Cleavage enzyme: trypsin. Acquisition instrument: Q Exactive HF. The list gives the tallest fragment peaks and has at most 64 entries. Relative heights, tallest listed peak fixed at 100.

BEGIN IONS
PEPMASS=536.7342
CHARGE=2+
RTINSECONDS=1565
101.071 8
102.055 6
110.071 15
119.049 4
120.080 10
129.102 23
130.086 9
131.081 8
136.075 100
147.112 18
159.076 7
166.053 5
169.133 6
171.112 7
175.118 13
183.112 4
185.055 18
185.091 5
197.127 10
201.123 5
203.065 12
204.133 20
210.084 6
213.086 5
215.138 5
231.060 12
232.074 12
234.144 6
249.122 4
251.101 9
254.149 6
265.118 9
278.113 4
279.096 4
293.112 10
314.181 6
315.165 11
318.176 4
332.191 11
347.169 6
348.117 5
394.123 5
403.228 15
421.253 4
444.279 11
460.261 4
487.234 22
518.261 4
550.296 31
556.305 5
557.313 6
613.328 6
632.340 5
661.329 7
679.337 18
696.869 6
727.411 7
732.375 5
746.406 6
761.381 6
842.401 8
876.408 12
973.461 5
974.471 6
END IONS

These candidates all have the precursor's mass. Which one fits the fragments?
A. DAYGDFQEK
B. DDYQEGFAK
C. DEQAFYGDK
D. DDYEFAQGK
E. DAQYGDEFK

Option D.

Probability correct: 0.99
Matched peaks: 101.071 immonium Q; 102.055 immonium E; 120.080 immonium F; 129.102 y1-H2O; 130.086 y1-NH3; 136.075 immonium Y; 147.112 y1; 203.065 a2; 204.133 y2; 231.060 b2; 251.101 int DY-CO; 265.118 int YE-CO; 279.096 int DY; 293.112 int YE; 314.181 y3-H2O; 315.165 y3-NH3; 332.191 y3; 347.169 int FAQ; 394.123 b3; 403.228 y4; 550.296 y5; 661.329 y6-H2O; 679.337 y6; 842.401 y7